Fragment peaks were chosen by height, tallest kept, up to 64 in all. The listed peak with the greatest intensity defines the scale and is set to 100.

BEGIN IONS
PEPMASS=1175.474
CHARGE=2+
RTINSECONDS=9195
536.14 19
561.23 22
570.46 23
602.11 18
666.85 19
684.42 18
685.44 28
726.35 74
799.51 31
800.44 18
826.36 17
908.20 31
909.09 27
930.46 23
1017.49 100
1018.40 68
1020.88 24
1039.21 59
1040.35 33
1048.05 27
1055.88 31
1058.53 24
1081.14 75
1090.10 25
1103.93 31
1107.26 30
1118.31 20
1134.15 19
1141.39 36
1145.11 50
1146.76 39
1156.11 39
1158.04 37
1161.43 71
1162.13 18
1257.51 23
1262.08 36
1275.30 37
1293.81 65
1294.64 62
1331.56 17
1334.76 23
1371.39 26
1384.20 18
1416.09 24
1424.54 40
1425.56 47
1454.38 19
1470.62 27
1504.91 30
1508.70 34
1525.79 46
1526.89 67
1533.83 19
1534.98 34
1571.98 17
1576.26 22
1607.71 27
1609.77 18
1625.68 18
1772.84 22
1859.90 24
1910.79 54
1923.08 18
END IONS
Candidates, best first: {"(+43.01)-ETSSMFVTMFESMDNEYMK": "75%", "something unlisted": "25%"}
Interpreted peaks: 561.23: b5-H2O+, 570.46: y4+, 684.42: y5+, 726.35: b6+, 799.51: y6+, 800.44: y6+ isotope, 930.46: y7+, 1017.49: y8+, 1018.40: y8+ isotope, 1039.21: y17++, 1146.76: y9+, 1293.81: y10+, 1294.64: y10+ isotope, 1424.54: y11+, 1525.79: y12+, 1533.83: b13-H2O+, 1607.71: y13-NH3+

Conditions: In terms of species, the sample is from Bacillus subtilis subsp. subtilis str. 168. Digestion protease: trypsin. Peptide fragmentation: CID. Low-resolution MS/MS; allow 0.5 m/z on fragment masses.